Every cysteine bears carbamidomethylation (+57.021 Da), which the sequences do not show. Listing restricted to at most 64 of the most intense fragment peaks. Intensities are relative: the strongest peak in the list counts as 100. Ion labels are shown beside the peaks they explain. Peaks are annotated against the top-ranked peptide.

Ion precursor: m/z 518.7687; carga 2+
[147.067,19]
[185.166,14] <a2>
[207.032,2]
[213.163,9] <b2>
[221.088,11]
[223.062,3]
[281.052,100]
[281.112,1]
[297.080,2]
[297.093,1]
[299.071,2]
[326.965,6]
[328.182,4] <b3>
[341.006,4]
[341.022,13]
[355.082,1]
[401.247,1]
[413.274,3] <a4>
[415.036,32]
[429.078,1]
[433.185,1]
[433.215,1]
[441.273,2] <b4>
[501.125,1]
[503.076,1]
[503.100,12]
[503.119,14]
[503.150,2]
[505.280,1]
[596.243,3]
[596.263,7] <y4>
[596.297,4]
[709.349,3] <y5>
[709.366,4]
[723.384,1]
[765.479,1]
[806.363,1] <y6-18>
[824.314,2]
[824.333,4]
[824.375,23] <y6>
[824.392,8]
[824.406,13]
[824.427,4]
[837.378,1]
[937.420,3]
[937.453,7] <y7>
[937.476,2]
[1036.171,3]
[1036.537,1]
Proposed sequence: VLDIYEER, 95%
PTMs: none | Backbone bonds with an ion: 4 of 7 | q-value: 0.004 | Stretches of unproven order: Y5-R8

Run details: Sampled organism(s): Gossypium hirsutum. The sample: material: cottonseed meal protein isolate; treatment: gossypol removal (phosphoric acid in ethanol). Peptides were generated by digestion with trypsin. These spectra were measured on TripleTOF 6600.